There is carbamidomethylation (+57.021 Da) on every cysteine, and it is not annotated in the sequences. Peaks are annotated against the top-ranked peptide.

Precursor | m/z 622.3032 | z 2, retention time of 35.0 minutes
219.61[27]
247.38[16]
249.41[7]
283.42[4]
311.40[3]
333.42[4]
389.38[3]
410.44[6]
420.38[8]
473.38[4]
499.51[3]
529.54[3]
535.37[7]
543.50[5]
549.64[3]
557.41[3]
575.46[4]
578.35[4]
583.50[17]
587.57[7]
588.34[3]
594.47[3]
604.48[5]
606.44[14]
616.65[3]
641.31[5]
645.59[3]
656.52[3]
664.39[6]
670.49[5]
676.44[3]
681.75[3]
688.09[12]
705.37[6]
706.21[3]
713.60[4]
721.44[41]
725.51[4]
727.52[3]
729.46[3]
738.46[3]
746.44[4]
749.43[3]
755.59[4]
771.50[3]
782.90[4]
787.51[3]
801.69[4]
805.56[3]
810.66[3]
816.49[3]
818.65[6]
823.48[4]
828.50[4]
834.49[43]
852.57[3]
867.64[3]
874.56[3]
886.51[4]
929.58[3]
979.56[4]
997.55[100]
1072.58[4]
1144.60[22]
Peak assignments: b2 (247.38) | y2 (333.42) | b3 (410.44) | y3 (420.38) | y4 (535.37) | y5 (606.44) | y6 (721.44) | y7-H2O (816.49) | y7 (834.49) | y8-H2O (979.56) | y8 (997.55) | y9 (1144.60)
Interpretation: VFYIDADSWK, probability 0.99
Theoretical neutral mass: 1242.5921 Da
Error: -0.2 ppm
Share of listed intensity explained: 52%
Bond coverage: 8 of 9
Measured neutral mass: 1242.592 Da

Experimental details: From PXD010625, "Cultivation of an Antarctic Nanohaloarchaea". Experimental condition: run type: fraction series; organism: Candidatus Nanohaloarchaeum antarcticus with Halorubrum lacusprofundi (enrichment co-culture); material: cells (whole cell protein extract); extract: SDS-PAGE gel slice, in-gel trypsin digest; fraction: gel slice 52-95 kDa. The digesting enzyme was trypsin. Acquired on Orbitrap Fusion Lumos. Low-resolution MS/MS; allow 0.5 m/z on fragment masses.